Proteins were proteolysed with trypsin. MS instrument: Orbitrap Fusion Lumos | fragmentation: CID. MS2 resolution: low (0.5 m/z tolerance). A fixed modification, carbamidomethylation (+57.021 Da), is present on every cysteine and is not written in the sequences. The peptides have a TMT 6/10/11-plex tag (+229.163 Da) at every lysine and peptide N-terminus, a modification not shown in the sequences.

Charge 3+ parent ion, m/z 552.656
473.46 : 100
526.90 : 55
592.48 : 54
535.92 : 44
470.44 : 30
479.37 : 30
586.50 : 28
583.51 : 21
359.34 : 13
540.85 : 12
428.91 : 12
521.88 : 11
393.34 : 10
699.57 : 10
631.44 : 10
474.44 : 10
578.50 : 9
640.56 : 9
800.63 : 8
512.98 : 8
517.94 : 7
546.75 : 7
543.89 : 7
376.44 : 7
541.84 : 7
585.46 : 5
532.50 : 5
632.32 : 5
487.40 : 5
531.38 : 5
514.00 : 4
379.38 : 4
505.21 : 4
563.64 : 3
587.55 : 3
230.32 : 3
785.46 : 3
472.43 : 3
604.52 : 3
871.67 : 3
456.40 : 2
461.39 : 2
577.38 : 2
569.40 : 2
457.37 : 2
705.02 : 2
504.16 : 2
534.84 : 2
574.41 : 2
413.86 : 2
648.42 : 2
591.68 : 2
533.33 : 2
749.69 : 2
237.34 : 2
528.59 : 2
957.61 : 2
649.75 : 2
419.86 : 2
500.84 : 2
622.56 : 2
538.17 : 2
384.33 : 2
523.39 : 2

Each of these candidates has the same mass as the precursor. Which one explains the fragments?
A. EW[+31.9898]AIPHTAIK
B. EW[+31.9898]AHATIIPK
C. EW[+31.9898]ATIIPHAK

B

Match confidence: highly likely, 90%
What each peak is:
* 376.44 = y1
* 473.46 = y2
* 586.50 = y3
* 699.57 = y4
* 800.63 = y5
* 871.67 = y6
* 359.34 = b1
* 577.38 = b2
* 648.42 = b3
* 785.46 = b4
* 393.34 = b4^2
* 428.91 = b5^2
* 479.37 = b6^2
* 535.92 = b7^2
* 592.48 = b8^2
* 456.40 = y2-NH3
* 640.56 = y9-H2O^2
* 470.44 = b6-H2O^2
* 526.90 = b7-H2O^2
* 583.51 = b8-H2O^2
* 474.44 = y2 M+1
* 587.55 = y3 M+1